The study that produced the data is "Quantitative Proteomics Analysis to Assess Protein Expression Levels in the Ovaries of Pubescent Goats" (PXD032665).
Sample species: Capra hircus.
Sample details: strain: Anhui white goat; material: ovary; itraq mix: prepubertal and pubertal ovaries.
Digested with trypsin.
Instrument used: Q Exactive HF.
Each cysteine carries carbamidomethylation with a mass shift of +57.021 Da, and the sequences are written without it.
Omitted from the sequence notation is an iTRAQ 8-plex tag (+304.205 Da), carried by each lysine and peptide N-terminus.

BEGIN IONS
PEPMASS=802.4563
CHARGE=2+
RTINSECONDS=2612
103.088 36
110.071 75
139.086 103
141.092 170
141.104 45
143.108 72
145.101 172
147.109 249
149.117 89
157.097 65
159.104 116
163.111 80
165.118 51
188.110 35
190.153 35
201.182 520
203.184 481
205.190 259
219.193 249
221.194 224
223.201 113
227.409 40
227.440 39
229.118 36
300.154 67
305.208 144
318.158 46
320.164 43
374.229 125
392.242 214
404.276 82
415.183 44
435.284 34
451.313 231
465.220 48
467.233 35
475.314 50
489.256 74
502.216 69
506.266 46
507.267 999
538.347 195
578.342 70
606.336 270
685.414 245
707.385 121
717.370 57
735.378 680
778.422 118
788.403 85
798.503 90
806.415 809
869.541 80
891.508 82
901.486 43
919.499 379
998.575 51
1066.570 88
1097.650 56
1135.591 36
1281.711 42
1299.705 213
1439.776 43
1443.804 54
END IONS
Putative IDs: {"SDVEAIFSK": "99%"}
Calculated monoisotopic mass: 1602.9078 Da | Mass error: -6.1 ppm | Intensity explained: 56% | Backbone bonds with an ion: 8 of 8 | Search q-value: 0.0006 | Order taken from the database: none
What each peak is: 451.31 y1; 538.35 y2; 685.41 y3; 798.50 y4; 869.54 y5; 998.58 y6; 1097.65 y7; 392.24 b1; 507.27 b2; 606.34 b3; 735.38 b4; 806.42 b5; 919.50 b6; 1066.57 b7; 489.26 b2-H2O; 717.37 b4-H2O; 788.40 b5-H2O; 901.49 b6-H2O; 1135.59 b8-H2O; 578.34 a3; 707.39 a4; 778.42 a5; 891.51 a6; 229.12 internal-VE; 300.15 internal-VEA; 415.18 internal-DVEA; 305.21 whole tag